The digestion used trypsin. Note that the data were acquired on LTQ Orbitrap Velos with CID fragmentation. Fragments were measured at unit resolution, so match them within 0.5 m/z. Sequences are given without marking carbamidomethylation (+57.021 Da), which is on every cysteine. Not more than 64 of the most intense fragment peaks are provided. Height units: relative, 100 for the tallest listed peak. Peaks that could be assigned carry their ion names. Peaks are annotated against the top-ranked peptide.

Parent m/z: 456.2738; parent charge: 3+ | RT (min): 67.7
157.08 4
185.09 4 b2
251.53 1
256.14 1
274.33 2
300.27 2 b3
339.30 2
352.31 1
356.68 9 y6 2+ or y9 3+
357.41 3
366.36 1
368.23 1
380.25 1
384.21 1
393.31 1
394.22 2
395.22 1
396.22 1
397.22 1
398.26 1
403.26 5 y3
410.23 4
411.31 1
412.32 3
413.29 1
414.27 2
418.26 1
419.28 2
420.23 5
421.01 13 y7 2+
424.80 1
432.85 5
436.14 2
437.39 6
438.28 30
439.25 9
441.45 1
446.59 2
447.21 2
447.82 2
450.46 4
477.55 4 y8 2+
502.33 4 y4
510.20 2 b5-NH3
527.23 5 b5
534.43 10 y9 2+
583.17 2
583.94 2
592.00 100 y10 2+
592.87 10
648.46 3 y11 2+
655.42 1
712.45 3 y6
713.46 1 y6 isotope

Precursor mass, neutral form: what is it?
Computed: 1365.800 Da. Method: (m/z − 1.00728) × 3.

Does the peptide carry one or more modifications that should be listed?
None.

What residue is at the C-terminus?
R, that is, arginine.

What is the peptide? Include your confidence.
#1 ALDNIKPLVEVR | 99%

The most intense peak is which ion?
The ion y10 2+ accounts for m/z 592.00: the last 10 residues (DNIKPLVEVR), charge 2+.